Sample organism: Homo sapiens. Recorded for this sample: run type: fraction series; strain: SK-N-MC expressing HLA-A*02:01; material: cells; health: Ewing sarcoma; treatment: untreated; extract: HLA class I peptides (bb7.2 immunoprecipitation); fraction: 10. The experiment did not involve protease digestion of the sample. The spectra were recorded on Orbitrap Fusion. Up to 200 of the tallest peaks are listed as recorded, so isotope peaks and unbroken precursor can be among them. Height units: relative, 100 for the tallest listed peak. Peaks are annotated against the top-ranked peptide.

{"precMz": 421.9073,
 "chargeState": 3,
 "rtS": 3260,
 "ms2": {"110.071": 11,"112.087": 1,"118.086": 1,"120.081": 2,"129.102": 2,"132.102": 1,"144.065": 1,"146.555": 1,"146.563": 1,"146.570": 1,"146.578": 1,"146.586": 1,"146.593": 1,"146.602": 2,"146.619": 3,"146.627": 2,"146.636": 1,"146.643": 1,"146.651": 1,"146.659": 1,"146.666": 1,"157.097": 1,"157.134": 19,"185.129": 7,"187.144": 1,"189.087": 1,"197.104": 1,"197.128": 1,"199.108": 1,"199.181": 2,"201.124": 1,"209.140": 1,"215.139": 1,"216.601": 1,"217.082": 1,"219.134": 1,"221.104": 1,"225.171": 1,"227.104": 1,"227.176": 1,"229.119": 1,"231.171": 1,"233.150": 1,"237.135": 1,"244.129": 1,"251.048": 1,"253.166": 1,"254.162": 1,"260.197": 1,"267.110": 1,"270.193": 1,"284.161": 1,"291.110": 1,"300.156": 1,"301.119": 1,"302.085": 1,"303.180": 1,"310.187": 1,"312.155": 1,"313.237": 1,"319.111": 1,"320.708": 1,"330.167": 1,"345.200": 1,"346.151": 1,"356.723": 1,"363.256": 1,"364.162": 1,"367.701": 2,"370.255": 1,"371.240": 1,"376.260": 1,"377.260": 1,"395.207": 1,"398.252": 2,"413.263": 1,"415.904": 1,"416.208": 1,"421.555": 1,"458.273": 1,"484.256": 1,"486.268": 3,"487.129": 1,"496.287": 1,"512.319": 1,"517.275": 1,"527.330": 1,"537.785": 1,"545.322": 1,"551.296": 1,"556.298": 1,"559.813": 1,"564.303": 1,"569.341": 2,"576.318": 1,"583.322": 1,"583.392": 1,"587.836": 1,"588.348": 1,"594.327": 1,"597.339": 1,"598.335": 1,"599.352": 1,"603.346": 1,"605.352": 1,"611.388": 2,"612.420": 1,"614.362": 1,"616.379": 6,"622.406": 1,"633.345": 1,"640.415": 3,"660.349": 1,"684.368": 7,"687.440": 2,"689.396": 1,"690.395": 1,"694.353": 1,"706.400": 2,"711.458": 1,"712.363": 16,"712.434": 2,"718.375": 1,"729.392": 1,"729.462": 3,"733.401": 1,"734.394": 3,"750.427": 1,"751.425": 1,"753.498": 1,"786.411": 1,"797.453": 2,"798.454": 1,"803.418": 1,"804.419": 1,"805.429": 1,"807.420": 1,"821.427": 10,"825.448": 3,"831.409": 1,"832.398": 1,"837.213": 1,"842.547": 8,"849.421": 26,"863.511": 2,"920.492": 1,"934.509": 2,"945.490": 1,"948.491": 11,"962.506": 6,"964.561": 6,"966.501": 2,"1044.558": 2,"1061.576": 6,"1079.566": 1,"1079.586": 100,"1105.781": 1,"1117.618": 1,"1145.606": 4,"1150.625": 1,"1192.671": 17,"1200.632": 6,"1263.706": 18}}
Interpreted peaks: y(1) +L at 132.10, y(2) +V at 231.17, y(5) +PEH at 594.33, y(6) +R at 750.43, y(7) +I at 863.51, y(8) +T at 964.56, y(9) +D at 1079.59, y(10) +L at 1192.67, b(2) +AL at 185.13, b(3) +D at 300.16, b(9) 2+ at 517.28, y(5)-H2O at 576.32, y(6)-NH3 at 733.40, y(9)-H2O at 1061.58, y(10)-H2O 2+ at 587.84, a(2) at 157.13, prec-H2O 3+ at 415.90, prec at 1263.71, int(TI-CO) at 187.14, int(DT-CO) at 189.09, int(TI-H2O) at 197.13, int(PE-CO) at 199.11, int(LD-CO) at 201.12, int(HV-CO) at 209.14, int(TI) at 215.14, int(DT) at 217.08, int(PE) at 227.10, int(LD) at 229.12, int(HV) at 237.14, int(RP) at 254.16, int(EH) at 267.11, int(LDT-H2O) at 312.16, int(LDT) at 330.17, int(PEH-H2O) at 346.15, int(PEH) at 364.16, int(TIR) at 371.24, int(DTIR) at 486.27, int(IRPE) at 496.29, imm. H at 110.07, imm. R-NH3 at 112.09, y(6) M+1 at 751.43
Interpretation: ALDTIRPEHVL (0.99)
Calculated mass: 1262.6983 Da
Precursor error: +1.4 ppm
Matched intensity: 51%
Cleavages seen: 8 of 10
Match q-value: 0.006
From protein: Protein unc-119 homolog B (UNC119B, A6NIH7)
Protein positions: 64-74
Organism: Homo sapiens
Observed mass: 1262.700 Da
Residues whose order the peaks leave open: P7-H9
Likely co-fragmented peptide: RIAGFDERVTV, charge 3, m/z 421.57; its peaks: y(1) at 118.09, y(2) at 219.13, b(2) at 270.19, b(4) at 398.25, b(5) at 545.32, y(5) at 603.35, b(6) at 660.35, y(6) at 718.38, b(8) at 945.49, b(9) at 1044.56, b(10) at 1145.61